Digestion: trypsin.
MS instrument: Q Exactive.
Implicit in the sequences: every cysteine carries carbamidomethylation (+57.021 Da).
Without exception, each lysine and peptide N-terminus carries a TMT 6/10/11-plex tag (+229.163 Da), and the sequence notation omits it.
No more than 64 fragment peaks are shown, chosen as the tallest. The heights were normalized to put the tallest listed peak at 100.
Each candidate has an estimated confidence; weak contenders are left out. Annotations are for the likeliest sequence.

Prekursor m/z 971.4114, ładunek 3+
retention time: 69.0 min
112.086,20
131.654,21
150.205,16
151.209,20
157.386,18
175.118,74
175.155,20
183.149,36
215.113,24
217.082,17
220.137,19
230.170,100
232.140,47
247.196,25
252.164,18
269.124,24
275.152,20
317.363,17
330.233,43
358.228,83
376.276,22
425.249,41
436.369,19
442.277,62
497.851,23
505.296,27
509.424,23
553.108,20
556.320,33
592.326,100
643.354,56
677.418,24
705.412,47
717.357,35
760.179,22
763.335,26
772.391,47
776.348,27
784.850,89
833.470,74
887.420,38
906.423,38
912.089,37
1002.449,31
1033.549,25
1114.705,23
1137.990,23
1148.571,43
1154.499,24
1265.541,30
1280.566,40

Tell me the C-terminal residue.
Arginine, R.

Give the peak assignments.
{"immonium R-NH3": 112.086, "y1": 175.118, "y2-NH3": 215.113, "internal ES": 217.082, "intact tag": 230.170, "y2": 232.140, "a1": 330.233, "b1": 358.228, "y4-NH3": 425.249, "y4": 442.277, "b2": 505.296, "y5": 556.320, "b3": 592.326, "y6": 643.354, "a4": 677.418, "b4": 705.412, "b10++": 717.357, "y7": 772.391, "b5": 833.470, "y8": 887.420, "y9": 1002.449, "b7": 1033.549, "b8": 1148.571}

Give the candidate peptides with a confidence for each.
{"QFSIQAEDERES[Phospho]T[Phospho]DDESNPLGR": 0.99}

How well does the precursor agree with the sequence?
From the calculated m/z, 971.4110, an error of +0.4 ppm follows.

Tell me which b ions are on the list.
b1, b2, b3, b4, b5, b7, b8 and b10.

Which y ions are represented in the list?
y1, y2, y4, y5, y6, y7, y8 and y9.